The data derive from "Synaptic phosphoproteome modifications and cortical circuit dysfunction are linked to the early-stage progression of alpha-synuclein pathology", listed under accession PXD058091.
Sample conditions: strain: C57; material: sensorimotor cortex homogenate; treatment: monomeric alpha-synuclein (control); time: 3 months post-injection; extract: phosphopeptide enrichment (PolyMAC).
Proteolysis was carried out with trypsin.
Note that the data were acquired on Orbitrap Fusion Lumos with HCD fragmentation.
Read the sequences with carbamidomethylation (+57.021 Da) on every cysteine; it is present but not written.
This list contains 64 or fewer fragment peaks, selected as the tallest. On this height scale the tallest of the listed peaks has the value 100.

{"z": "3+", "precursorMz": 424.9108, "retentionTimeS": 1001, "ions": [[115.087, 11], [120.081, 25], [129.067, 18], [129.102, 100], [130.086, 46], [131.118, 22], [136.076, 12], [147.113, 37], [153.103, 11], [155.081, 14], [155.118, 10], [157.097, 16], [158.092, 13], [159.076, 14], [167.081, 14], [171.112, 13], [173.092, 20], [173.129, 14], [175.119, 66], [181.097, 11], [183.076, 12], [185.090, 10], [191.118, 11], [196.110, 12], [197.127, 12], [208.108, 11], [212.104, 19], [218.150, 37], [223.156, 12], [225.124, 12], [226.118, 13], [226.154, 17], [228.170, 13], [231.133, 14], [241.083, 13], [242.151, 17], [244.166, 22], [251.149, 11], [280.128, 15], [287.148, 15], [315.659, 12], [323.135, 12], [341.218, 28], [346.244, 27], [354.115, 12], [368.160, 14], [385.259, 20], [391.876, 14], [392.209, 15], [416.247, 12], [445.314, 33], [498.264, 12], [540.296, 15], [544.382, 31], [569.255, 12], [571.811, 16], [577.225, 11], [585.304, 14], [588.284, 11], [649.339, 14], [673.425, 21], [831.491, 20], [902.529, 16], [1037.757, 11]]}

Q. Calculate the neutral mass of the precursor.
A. By the relation M = (m/z − 1.00728) × 3, M is 1271.711 Da.

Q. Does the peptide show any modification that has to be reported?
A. Modifications to report: none.

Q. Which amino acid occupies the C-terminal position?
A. Lysine (K)

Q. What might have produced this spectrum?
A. IQEAGTEVVKAK [99%]

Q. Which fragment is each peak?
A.
147.113,y1
218.150,y2
346.244,y3
445.314,y4
544.382,y5
673.425,y6
831.491,y8
416.247,y8++
902.529,y9
242.151,b2
129.102,y1-H2O
130.086,y1-NH3
571.811,y11-NH3++
225.124,b2-NH3